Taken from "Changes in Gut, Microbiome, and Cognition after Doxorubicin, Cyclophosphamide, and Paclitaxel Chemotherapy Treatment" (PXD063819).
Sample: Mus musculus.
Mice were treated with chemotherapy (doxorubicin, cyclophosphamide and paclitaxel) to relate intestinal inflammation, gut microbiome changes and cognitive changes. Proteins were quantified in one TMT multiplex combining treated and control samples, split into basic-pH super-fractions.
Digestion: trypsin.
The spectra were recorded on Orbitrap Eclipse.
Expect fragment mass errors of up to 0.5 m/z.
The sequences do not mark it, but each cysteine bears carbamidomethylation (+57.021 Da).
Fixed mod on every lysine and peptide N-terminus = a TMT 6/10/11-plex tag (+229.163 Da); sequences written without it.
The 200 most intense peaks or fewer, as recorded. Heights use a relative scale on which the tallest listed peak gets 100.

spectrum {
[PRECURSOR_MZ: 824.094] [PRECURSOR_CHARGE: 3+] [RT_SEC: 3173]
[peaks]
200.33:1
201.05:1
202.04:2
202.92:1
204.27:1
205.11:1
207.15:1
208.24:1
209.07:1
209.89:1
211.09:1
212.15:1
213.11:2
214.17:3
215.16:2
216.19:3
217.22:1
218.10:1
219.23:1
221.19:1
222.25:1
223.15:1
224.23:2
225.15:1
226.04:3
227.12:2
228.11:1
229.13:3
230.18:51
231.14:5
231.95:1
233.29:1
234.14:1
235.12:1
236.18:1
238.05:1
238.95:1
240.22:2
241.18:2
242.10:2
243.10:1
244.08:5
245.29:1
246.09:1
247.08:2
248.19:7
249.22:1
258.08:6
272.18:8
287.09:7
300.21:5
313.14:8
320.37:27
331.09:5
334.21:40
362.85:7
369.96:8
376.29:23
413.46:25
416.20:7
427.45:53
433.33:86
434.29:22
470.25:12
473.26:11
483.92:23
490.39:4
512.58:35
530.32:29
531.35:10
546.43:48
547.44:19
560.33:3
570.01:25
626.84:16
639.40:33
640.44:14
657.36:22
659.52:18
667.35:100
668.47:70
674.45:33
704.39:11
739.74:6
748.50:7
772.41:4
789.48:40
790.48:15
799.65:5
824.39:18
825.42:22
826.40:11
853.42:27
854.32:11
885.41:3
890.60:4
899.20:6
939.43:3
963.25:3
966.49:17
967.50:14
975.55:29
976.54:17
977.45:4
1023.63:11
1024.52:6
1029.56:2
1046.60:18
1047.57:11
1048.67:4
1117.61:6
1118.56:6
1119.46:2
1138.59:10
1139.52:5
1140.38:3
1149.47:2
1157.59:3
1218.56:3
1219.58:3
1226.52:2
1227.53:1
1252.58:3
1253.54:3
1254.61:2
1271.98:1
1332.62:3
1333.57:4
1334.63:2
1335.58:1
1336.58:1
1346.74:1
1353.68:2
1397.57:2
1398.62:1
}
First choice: WGGHWLGDNTAAWDQLGK 99%
Mods: only the fixed ones
Molecular formula: C108[13C]8H166N28[15N]2O30
Share of listed intensity explained: 64%
Observed mass: 2469.260 Da
Order not fixed by the main ion series: W1-G2
Explained peaks: [(334.21, "b4^2+"), (376.29, "y1"), (427.45, "b5^2+"), (433.33, "y2"), (434.29, "y2 iso1"), (473.26, "b2"), (483.92, "b6^2+"), (512.58, "b7^2+"), (530.32, "b3"), (531.35, "b3 iso1"), (546.43, "y3"), (547.44, "y3 iso1"), (570.01, "b8^2+"), (626.84, "b9^2+"), (639.40, "a4"), (657.36, "y4-NH3"), (667.35, "b4"), (674.45, "y4"), (748.50, "b12^2+"), (772.41, "y5-NH3"), (789.48, "y5"), (790.48, "y5 iso1"), (853.42, "b5"), (854.32, "b5 iso1"), (966.49, "b6"), (975.55, "y6"), (976.54, "y6 iso1"), (1023.63, "b7"), (1024.52, "b7 iso1"), (1029.56, "y7-NH3"), (1046.60, "y7"), (1047.57, "y7 iso1"), (1117.61, "y8"), (1138.59, "b8"), (1139.52, "b8 iso1"), (1218.56, "y9"), (1219.58, "y9 iso1"), (1252.58, "b9"), (1253.54, "b9 iso1"), (1332.62, "y10")]